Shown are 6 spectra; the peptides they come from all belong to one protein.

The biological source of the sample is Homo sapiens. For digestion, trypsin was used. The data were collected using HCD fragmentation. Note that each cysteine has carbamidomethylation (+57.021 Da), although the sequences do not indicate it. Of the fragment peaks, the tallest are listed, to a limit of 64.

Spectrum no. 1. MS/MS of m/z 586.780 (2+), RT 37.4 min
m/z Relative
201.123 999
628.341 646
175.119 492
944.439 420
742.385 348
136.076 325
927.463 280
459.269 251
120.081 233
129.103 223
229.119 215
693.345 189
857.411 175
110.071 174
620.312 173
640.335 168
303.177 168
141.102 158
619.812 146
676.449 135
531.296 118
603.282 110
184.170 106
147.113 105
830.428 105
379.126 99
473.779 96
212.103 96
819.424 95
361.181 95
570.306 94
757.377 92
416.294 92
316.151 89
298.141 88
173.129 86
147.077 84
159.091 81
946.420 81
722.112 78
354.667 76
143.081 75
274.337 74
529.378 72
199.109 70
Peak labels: {"y1 +R": 175.12, "y3 +GE": 361.18, "y5 +GL": 531.30, "y6 +P": 628.34, "y7 +N": 742.39, "y8 +D": 857.41, "y9 +S": 944.44, "b2 +DL": 229.12, "b3 +S": 316.15, "b3-H2O": 298.14, "a2": 201.12, "internal NP": 212.10}
Top hit: DLSDNPGLGER (confident, 99%)

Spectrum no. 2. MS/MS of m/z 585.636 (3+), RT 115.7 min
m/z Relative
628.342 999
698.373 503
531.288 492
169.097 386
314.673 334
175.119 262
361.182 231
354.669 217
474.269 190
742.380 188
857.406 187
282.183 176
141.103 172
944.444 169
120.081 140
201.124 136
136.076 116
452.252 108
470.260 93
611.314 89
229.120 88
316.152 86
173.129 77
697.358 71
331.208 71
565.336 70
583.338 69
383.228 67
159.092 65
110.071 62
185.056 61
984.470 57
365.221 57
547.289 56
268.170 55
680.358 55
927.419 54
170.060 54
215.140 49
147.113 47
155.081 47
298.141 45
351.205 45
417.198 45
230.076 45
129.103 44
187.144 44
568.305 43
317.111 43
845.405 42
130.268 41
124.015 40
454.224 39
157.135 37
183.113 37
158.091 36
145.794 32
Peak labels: {"y1 +R": 175.12, "y3 +GE": 361.18, "y4 +L": 474.27, "y5 +G": 531.29, "y6 +P": 628.34, "y6^2+": 314.67, "y7 +N": 742.38, "y8 +D": 857.41, "y9 +S": 944.44, "b2 +PA": 169.10, "b3 +L": 282.18, "b4 +T": 383.23, "b5 +S": 470.26, "b6 +L": 583.34, "b7 +D": 698.37, "y1-NH3": 158.09, "y4-NH3^2+": 229.12, "y6-NH3": 611.31, "y9-NH3": 927.42, "b4-H2O": 365.22, "b5-H2O": 452.25, "b6-H2O": 565.34, "b7-H2O": 680.36, "a2": 141.10, "internal PG": 155.08, "internal SL-CO": 173.13, "internal SL-H2O": 183.11, "internal LT-CO": 187.14, "internal SL": 201.12, "internal LT": 215.14, "internal DN": 230.08, "internal SLD-H2O": 298.14, "internal SLD": 316.15, "internal SDN": 317.11, "internal TSLD": 417.20}
Top hit: PALTSLDLSDNPGLGER (confident, 99%)

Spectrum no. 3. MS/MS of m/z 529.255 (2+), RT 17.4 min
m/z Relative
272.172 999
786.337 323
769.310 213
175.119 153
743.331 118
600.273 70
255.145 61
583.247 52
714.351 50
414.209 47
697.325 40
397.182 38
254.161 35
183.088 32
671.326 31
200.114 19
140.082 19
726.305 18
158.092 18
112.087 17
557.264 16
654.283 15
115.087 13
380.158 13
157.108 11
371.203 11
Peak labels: {"y1 +R": 175.12, "y2 +P": 272.17, "b1 +[Carbamyl]-R": 200.11, "b3 +VD": 414.21, "b5 +AD": 600.27, "b7 +AD": 786.34, "y1-H2O": 157.11, "y1-NH3": 158.09, "y2-H2O": 254.16, "y2-NH3": 255.15, "b3-NH3": 397.18, "b5-NH3": 583.25, "b6-NH3": 654.28, "b7-NH3": 769.31, "immonium R-NH3": 112.09}
Top hit: [Carbamyl]-RVDADADPR (probable, 85%)

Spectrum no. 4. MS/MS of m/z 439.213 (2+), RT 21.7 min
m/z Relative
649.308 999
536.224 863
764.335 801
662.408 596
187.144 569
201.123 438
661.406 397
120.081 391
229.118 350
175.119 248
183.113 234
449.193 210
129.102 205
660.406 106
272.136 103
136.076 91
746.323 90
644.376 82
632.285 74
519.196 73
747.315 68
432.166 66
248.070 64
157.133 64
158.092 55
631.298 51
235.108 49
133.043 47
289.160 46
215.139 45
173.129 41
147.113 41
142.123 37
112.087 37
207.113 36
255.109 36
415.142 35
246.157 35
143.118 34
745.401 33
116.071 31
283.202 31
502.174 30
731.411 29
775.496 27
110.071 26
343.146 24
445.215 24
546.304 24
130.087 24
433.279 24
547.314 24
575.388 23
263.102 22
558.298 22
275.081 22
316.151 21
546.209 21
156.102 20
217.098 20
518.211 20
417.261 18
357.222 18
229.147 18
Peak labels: {"y1 +R": 175.12, "y2 +N": 289.16, "y3 +C": 449.19, "y4 +S": 536.22, "y5 +L": 649.31, "y6 +D": 764.34, "b2 +LD": 229.12, "y1-NH3": 158.09, "y2-NH3": 272.14, "y3-NH3": 432.17, "y4-H2O": 518.21, "y4-NH3": 519.20, "y5-H2O": 631.30, "y5-NH3": 632.29, "y5-H2O^2+": 316.15, "y6-H2O": 746.32, "y6-NH3": 747.32, "a2": 201.12, "internal SC": 248.07, "internal CN": 275.08, "immonium R-NH3": 112.09, "immonium C(cam)": 133.04}
Top hit: LDLSCNR (confident, 99%)

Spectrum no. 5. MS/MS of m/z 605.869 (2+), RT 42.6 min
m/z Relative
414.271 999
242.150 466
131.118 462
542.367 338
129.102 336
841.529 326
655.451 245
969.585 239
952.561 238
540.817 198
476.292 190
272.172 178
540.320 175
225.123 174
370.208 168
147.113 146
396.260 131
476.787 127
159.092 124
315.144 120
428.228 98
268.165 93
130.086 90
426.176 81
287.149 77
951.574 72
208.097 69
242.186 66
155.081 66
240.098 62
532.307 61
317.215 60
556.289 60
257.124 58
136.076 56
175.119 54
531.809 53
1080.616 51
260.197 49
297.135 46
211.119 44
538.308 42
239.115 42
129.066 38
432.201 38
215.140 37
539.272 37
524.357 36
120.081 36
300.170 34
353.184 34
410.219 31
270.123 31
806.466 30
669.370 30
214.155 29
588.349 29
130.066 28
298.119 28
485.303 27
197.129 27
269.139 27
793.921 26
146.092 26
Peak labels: {"y1 +K": 147.11, "y2 +L": 260.20, "y3 +G": 317.22, "y4 +P": 414.27, "y5 +K": 542.37, "y6 +L": 655.45, "y7 +W": 841.53, "y8 +Q": 969.59, "y8^2+": 485.30, "b2 +LQ": 242.15, "b3 +Q": 370.21, "b4 +W": 556.29, "b5 +L": 669.37, "y1-H2O": 129.10, "y1-NH3": 130.09, "y2-H2O": 242.19, "y4-H2O": 396.26, "y8-NH3": 952.56, "y8-NH3^2+": 476.79, "y9-NH3": 1080.62, "y9-NH3^2+": 540.82, "b2-NH3": 225.12, "b3-NH3": 353.18, "a2": 214.16, "internal PG": 155.08, "internal QQ": 257.12, "internal PGL": 268.17, "internal QW-CO": 287.15, "internal WL": 300.17, "internal QW": 315.14, "internal QWL": 428.23, "immonium W": 159.09}
Top hit: LQQWLKPGLK (confident, 99%)

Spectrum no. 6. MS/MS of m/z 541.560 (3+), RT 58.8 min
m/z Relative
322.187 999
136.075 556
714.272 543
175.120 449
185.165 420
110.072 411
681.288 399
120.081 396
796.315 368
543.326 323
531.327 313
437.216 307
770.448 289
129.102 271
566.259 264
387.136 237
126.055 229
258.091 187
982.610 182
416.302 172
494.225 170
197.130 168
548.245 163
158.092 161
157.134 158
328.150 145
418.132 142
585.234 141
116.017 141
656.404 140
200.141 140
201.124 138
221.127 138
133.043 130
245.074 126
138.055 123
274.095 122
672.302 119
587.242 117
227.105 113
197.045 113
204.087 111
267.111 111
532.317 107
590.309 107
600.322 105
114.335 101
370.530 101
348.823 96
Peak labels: {"y1 +R": 175.12, "y2 +F": 322.19, "y3 +D": 437.22, "y4 +E": 566.26, "y5 +D": 681.29, "y6 +D": 796.32, "b3 +TPE": 328.15, "b5 +PC": 585.23, "b6 +E": 714.27, "y1-NH3": 158.09, "y4-H2O": 548.25, "internal EPC": 387.14, "immonium F": 120.08, "immonium C(cam)": 133.04}
Top hit: TPEPCELDDEDFR (confident, 99%)

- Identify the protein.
  Monocyte differentiation antigen CD14 (CD14, P08571).

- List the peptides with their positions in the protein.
  TPEPCELDDEDFR (21-33), RVDADADPR (72-80), LQQWLKPGLK (164-173), PALTSLDLSDNPGLGER (194-210), DLSDNPGLGER (200-210), LDLSCNR (302-308).

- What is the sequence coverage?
  Of 375 residues, they cover 56 (15%).